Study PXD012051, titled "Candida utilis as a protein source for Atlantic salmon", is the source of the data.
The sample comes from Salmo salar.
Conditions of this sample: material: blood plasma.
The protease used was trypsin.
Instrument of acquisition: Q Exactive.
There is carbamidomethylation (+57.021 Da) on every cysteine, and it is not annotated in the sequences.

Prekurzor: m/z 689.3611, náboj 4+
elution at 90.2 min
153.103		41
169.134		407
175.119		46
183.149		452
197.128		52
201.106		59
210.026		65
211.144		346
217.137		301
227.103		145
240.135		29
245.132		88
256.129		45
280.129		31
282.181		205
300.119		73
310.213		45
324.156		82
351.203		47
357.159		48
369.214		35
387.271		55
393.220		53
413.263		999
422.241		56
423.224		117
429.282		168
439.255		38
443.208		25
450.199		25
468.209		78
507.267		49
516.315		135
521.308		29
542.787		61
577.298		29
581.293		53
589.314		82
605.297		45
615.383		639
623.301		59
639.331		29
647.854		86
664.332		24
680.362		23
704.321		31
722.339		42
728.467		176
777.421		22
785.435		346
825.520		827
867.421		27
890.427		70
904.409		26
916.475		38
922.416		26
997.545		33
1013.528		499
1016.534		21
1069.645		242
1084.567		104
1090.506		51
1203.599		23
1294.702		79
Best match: EAPEPVPDSPAIVSAPLAPMPVCPGKK
Match probability: 0.90
Competing matches: -
Modifications: only the fixed ones; Molecular formula: C123H200N30O37S2; Calculated monoisotopic mass: 2753.4132 Da; Matched intensity: 32%; Bond coverage: 11 of 26; Protein's organism: Salmo salar; Order taken from the database: E1-V6, P7-S9, P10-A11, V13-A15, P16-L17, P21-V22, P24-K27
Peak assignments: internal SPA at 256.129, b3-H2O at 280.129, internal PAI at 282.181, internal PDS at 300.119, internal PEP at 324.156, internal PVC at 357.159, internal SPAI at 369.214, y7^2+ at 393.220, internal PEPV at 423.224, y4 at 429.282, internal CPGK at 443.208, internal PDSPA at 468.209, y9^2+ at 507.267, y10^2+ at 542.787, internal PDSPAI at 581.293, y5 at 589.314, b6-H2O at 605.297, b6 at 623.301, internal PVCPGK at 639.331, y12^2+ at 647.854, y7 at 785.435, b9-H2O at 904.409, y8 at 916.475, b9 at 922.416, y9 at 1013.528, y10 at 1084.567, b11 at 1090.506, b12 at 1203.599, y12 at 1294.702